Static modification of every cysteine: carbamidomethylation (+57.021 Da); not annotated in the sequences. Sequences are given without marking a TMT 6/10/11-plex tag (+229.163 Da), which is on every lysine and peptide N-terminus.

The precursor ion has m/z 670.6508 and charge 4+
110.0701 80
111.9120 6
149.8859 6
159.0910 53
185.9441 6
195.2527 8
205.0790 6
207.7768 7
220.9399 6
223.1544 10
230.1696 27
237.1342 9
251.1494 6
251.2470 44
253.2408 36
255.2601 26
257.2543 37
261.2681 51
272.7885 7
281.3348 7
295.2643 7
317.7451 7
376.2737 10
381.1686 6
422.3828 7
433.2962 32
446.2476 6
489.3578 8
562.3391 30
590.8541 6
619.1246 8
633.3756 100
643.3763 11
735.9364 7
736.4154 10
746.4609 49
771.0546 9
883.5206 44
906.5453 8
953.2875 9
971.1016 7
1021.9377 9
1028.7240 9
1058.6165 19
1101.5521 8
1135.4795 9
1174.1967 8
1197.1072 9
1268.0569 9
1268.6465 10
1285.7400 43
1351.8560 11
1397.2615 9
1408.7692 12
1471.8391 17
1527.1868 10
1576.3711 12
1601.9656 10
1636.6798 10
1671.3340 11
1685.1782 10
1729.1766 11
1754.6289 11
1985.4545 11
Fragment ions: 376.2737 is y1 | 433.2962 is y2 | 562.3391 is y3 | 633.3756 is y4 | 746.4609 is y5 | 883.5206 is y6 | 1058.6165 is b5 | 1285.7400 is b7 | 643.3763 is b7^2 | 1471.8391 is b8 | 736.4154 is b8^2 | 223.1544 is internal HI-CO | 237.1342 is internal VH | 251.1494 is internal HI | 110.0701 is imm H | 159.0910 is imm W | 230.1696 is whole tag
Peptide call: NKEEVVQWIIVHIAEGK, 0.99
Mods: only the fixed ones; Formula: C115[13C]12H206N27[15N]3O32; Precursor mass error: +0.5 ppm; Cleavages seen: 9 of 16; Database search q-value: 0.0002; Source protein: DEP domain-containing protein (MGAL_10B033962, A0A8B6E0F9); Location: 478-494

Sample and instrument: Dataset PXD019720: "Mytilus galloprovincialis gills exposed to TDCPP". The sample under study is from Mytilus galloprovincialis. The sample: run type: fraction series; material: gills; mixed conditions: control, solvent control (acetone) and TDCPP 10 µg/L at 7 and 28 days; extract: high pH reversed-phase peptide fraction; fraction: fraction 7. Protein digestion was performed with trypsin. Acquisition instrument: LTQ Orbitrap Elite.